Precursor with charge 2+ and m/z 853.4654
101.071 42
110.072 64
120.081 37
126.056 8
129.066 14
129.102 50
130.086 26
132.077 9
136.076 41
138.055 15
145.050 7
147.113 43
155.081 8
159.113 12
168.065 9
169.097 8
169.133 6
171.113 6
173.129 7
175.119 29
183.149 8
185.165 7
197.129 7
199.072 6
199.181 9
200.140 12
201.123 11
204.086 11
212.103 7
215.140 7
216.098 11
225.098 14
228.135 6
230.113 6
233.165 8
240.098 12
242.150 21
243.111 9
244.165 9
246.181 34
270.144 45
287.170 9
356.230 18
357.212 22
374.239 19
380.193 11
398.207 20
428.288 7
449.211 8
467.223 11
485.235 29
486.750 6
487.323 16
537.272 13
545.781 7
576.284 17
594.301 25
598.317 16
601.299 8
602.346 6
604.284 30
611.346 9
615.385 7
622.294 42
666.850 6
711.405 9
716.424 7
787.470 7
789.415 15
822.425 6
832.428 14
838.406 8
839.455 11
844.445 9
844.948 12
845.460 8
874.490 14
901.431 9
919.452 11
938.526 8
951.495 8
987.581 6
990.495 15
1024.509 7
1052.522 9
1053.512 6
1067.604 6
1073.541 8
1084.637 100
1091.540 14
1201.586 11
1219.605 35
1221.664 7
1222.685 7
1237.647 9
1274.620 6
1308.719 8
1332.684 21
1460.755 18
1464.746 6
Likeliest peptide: (fo)-LQQSHPLSATQIQVK
Confidence: 85%
Alternatives: something else (confidence 15%)
PTMs: formylation on the N-terminus
Theoretical neutral mass: 1704.9159 Da
Precursor mass error: +0.2 ppm
Matched intensity: 68%
From protein: Spectrin alpha chain, non-erythrocytic 1 (SPTAN1, Q13813)
Organism: Homo sapiens
Neutral mass: 1704.916 Da
Peak labels: 101.071 Q immonium; 110.072 H immonium; 129.102 y1-H2O; 130.086 y1-NH3; 147.113 y1; 173.129 LS-CO internal; 200.140 QV-CO internal; 201.123 LS internal; 212.103 TQ-H2O internal; 216.098 QS internal; 225.098 SH internal; 228.135 QV internal; 230.113 TQ internal; 242.150 a2; 246.181 y2; 270.144 b2; 356.230 y3-H2O; 357.212 y3-NH3; 374.239 y3; 380.193 b3-H2O; 398.207 b3; 467.223 b4-H2O; 485.235 b4; 486.750 b9-H2O++; 487.323 y4; 537.272 b10-H2O++; 594.301 a5; 598.317 PLSATQ internal; 601.299 b11-H2O++; 602.346 y11-H2O++; 604.284 b5-H2O; 611.346 y11++; 615.385 y5; 622.294 b5; 666.850 b12++; 716.424 y6; 787.470 y7; 832.428 b7; 844.445 parent-H2O++; 844.948 parent-NH3++; 874.490 y8; 919.452 b8; 987.581 y9; 990.495 b9; 1067.604 y10-NH3; 1073.541 b10-H2O; 1084.637 y10; 1091.540 b10; 1201.586 b11-H2O; 1219.605 b11; 1308.719 y12; 1332.684 b12; 1460.755 b13

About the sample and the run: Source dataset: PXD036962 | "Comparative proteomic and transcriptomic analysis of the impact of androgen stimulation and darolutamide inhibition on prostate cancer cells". Sample organism: Homo sapiens. Sample details: strain: VCaP; material: prostate cancer cell line. Cleaved with trypsin. Spectra were recorded on Q Exactive Plus using HCD fragmentation.